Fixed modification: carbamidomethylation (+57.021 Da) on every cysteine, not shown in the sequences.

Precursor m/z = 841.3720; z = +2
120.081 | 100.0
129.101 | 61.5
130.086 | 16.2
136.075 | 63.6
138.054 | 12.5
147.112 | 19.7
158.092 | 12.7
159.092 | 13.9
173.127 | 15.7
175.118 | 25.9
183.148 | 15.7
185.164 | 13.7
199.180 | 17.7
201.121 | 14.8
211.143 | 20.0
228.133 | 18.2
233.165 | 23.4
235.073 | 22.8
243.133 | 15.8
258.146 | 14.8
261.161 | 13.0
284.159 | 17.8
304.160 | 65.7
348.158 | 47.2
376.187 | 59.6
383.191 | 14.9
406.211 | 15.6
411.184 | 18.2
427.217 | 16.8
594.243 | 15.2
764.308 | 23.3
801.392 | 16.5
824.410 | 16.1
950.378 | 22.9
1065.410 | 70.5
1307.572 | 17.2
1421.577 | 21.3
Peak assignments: {"120.081": "immonium F", "1065.410": "y8", "304.160": "y2", "376.187": "b3", "175.118": "y1", "233.165": "a2", "764.308": "y6", "950.378": "y7", "1421.577": "y11", "159.092": "immonium W", "261.161": "b2", "158.092": "y1-NH3"}
Interpretation: IFDLQDWSQ(deam)EDER [strong]
Modifications: deamidation on Q9; Chemical formula: C73H104N18O28; Error: +1.6 ppm; Explained intensity: 46%; Bonds covered: 7 of 12; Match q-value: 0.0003; Organism: Mus musculus; Neutral mass: 1680.729 Da

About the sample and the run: The biological material was derived from Mus musculus. Proteins were proteolysed with trypsin. MS instrument: Q Exactive | fragmentation: HCD.